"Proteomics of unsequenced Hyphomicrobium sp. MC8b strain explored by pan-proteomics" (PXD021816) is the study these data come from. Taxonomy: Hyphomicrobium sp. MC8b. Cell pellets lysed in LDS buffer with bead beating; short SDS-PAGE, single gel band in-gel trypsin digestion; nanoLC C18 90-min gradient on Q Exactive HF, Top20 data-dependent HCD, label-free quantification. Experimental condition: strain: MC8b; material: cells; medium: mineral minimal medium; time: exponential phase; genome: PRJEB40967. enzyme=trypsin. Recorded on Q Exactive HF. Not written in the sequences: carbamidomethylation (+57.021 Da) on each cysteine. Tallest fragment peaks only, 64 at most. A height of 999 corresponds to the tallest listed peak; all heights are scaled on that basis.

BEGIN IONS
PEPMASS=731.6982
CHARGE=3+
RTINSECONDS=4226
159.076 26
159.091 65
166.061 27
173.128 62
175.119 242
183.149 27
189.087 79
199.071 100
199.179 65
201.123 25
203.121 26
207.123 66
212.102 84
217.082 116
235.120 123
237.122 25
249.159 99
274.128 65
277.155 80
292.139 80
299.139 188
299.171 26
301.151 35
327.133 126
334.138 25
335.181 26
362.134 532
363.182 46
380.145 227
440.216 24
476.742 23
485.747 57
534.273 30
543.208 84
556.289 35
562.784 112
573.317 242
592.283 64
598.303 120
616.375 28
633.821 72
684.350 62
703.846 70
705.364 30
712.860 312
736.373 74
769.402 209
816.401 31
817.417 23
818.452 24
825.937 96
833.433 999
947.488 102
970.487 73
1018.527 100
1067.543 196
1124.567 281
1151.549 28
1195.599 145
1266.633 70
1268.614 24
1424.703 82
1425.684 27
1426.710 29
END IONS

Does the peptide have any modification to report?
No, there is none to report.

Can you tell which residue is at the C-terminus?
It is arginine (R).

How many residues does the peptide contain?
The peptide is 20 residues long.

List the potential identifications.
DTYYLIGTAAGPHPYPAMVR - secure

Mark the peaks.
175.119	y1
203.121	y3²⁺
573.317	y5
736.373	y6
833.433	y7
970.487	y8
485.747	y8²⁺
1067.543	y9
534.273	y9²⁺
1124.567	y10
562.784	y10²⁺
1195.599	y11
598.303	y11²⁺
1266.633	y12
633.821	y12²⁺
684.350	y13²⁺
1424.703	y14
712.860	y14²⁺
769.402	y15²⁺
825.937	y16²⁺
217.082	b2
380.145	b3
543.208	b4
556.289	y5-NH3
816.401	y7-NH3
703.846	y14-H2O²⁺
817.417	y16-NH3²⁺
199.071	b2-H2O
362.134	b3-H2O
189.087	a2
159.076	int. GT
207.123	int. PH-CO
235.120	int. PH
249.159	int. YL-CO
277.155	int. YL
292.139	int. GPH
299.139	int. YY-CO
301.151	int. GTAA
327.133	int. YY
440.216	int. YYL
592.283	int. PHPYP

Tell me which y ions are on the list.
y1, y3, y5, y6, y7, y8, y9, y10, y11, y12, y13, y14, y15 and y16.